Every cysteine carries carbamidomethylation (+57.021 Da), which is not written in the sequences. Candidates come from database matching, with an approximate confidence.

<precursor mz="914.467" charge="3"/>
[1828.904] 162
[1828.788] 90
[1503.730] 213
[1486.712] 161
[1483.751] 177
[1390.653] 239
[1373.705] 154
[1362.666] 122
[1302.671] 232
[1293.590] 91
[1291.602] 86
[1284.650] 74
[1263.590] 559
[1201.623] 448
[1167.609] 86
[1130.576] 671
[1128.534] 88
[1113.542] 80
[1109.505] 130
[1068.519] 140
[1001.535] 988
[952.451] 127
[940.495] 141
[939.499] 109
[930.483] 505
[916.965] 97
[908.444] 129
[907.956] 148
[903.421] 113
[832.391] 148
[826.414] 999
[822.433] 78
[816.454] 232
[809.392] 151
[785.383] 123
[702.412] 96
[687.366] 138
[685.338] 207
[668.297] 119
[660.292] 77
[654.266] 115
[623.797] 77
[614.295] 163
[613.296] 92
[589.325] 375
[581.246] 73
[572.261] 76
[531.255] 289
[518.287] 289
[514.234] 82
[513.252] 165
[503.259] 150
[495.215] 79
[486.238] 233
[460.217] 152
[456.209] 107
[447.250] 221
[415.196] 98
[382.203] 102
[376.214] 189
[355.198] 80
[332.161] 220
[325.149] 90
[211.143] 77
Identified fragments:
- y7-NH3, 809.392
- b9, 826.414
- y8, 939.499
- b12, 1128.534
- y10, 1167.609
- a13, 1263.590
- b13, 1291.602
- a14, 1362.666
- b14, 1390.653
- b15-NH3, 1486.712
- b15, 1503.730
Interpretation: AGTLSTTGHSTNYVIAVEIPSNQPQR
Confidence: 90%
Mods: none
Elemental formula: C117H189N35O41
Calculated monoisotopic mass: 2740.3780 Da
Share of listed intensity explained: 23%
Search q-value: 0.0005
Protein: Dynein axonemal heavy chain 1 (Dnah1, E9Q8T7)
Taxon: Mus musculus
Measured neutral mass: 2740.379 Da

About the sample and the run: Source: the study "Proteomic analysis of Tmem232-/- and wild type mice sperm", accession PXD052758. Sample organism: Mus musculus. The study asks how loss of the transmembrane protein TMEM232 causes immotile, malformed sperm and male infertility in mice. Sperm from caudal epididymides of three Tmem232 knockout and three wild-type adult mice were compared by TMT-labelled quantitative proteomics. Conditions of this sample: material: sperm from caudal epididymis; time: 8 weeks old; multiplexed genotypes: Tmem232 knockout and wild type. Digestion: trypsin. The instrument in this experiment was timsTOF Pro. Processing: isotope clusters collapsed and converted to charge 1; other peaks left as measured.